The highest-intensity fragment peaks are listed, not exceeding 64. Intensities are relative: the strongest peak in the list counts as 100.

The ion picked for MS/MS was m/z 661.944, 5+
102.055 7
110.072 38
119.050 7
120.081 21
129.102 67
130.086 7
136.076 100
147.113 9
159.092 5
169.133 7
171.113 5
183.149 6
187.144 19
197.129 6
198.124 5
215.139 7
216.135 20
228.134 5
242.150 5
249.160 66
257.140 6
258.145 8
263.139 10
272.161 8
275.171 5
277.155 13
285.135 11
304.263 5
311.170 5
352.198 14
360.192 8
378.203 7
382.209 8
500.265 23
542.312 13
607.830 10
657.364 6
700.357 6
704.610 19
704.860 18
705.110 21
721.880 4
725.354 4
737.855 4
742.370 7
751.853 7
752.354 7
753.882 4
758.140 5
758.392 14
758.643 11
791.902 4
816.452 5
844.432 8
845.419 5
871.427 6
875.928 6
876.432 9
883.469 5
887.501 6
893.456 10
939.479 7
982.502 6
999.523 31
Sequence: YITIHFNTDSSRPFAIEVSKPINRDEQK
Probability correct: 90%
Modified residues: none
Elemental formula: C147H229N41O46
Calculated monoisotopic mass: 3304.6840 Da
Intensity explained: 70%
Bonds covered: 11 of 27
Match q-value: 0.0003
Precursor neutral mass: 3304.684 Da
Order taken from the database: Y1-I2, I4-H5, N7-A15, S19-K20, P21-E26
Fragment assignments:
- 102.055: imm E
- 110.072: imm H
- 120.081: imm F
- 129.102: y1-H2O
- 130.086: y1-NH3
- 136.076: imm Y
- 147.113: y1
- 187.144: internal IT-CO
- 197.129: internal IT-H2O
- 198.124: internal SK-H2O
- 215.139: internal IT
- 216.135: internal SK
- 228.134: internal IN
- 249.160: a2
- 257.140: internal HF-CO
- 258.145: y2-NH3
- 275.171: y2
- 277.155: b2
- 285.135: internal HF
- 352.198: internal TIH
- 360.192: b3-H2O
- 378.203: b3
- 500.265: y8++
- 607.830: y10++
- 657.364: y11++
- 721.880: y12++
- 725.354: internal PINRDE
- 844.432: y22+++
- 875.928: b15++
- 876.432: b15++ 13C
- 893.456: y23+++
- 982.502: y8-NH3
- 999.523: y8

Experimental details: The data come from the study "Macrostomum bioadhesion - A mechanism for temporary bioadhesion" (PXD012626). The sample comes from Macrostomum lignano. The proteins underwent trypsin digestion. Mass spectrometer Q Exactive, fragmentation HCD.